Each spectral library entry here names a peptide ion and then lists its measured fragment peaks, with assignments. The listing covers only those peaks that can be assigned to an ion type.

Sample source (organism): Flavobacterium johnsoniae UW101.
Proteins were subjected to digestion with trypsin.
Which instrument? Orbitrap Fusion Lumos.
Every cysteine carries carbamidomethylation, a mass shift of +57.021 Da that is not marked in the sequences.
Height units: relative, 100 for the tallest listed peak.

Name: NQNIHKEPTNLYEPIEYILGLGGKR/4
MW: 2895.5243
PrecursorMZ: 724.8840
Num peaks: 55
175.118 14 y1
183.148 17 internal PI-CO
211.143 9 internal PI
226.081 6 b2-NH3
243.107 12 b2
243.132 3 internal IE
249.158 7 internal LY-CO
265.116 7 internal YE-CO
277.153 4 internal LY
293.111 4 internal YE
294.182 5 y6++
313.149 5 internal PTN
340.185 22 internal EPI
350.725 7 y7++
357.149 9 b3
360.233 3 y3
417.254 27 y4
426.233 3 internal PTNL
469.227 3 internal EPIE
470.233 7 b4
503.246 8 internal LYEP
530.338 11 y5
570.332 5 y6-NH3
587.359 100 y6
607.291 7 b5
616.331 3 internal PIEYI
645.331 6 b11++
658.386 13 y12++
683.417 4 y7-NH3
700.442 89 y7
718.343 9 b12-NH3++
726.862 5 b12++
727.362 6 b12++ 13C
735.387 4 b6
782.870 10 b13-NH3++
791.381 31 b13++
813.526 26 y8
839.907 7 b14++
846.419 5 b7-H2O
847.403 5 b7-NH3
864.428 9 b7
896.450 12 b15++
951.958 4 b16-H2O++
952.460 6 b16-NH3++
960.971 22 b16++
976.586 24 y9
1042.503 6 b17++
1043.001 9 b17++ 13C
1105.629 26 y10
1289.651 5 b11
1315.767 16 y12
1444.798 4 y13
1452.708 6 b12
1564.737 5 b13-NH3
1581.751 13 b13
Reliability: 99%

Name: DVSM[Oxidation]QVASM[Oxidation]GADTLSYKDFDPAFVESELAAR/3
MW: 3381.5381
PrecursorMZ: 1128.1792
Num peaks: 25
175.118 5 y1
187.107 10 a2
215.102 4 b2
240.132 3 internal VAS-H2O
258.143 6 internal VAS
276.099 8 internal M[Oxidation]GA
284.123 8 b3-H2O
302.133 4 b3
317.193 3 y3
363.131 19 internal SM[Oxidation]Q
430.275 4 y4
431.158 7 b4-H2O
462.199 3 internal VSM[Oxidation]Q
506.222 4 internal KDFD
577.224 4 b5
646.349 10 y6
757.372 4 y7-H2O
775.389 11 y7
874.456 11 y8
1021.524 11 y9
1189.612 100 y11
1304.638 13 y12
1451.703 10 y13
1566.727 14 y14
1694.814 7 y15
Reliability: 99%

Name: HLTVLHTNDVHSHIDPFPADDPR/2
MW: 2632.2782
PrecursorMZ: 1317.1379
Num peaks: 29
175.118 7 y1
223.154 3 a2
251.149 7 b2
254.161 2 y2-H2O
255.144 4 y2-NH3
272.170 100 y2
334.186 1 b3-H2O
352.195 2 b3
399.149 2 internal PADD
433.254 2 b4-H2O
451.264 3 b4
468.183 1 internal HTND
536.353 2 a5
564.348 5 b5
670.310 3 y6
701.406 2 b6
784.436 1 b7-H2O
914.431 35 y8
1029.459 2 y9
1031.520 5 b9
1130.589 3 b10
1308.632 1 parent-NH3++
1354.682 2 b12
1503.698 1 y13
1604.815 2 b14
1701.828 2 b15-H2O
1702.823 3 b15-NH3
1719.840 8 b15
1720.842 9 b15 13C
Reliability: 99%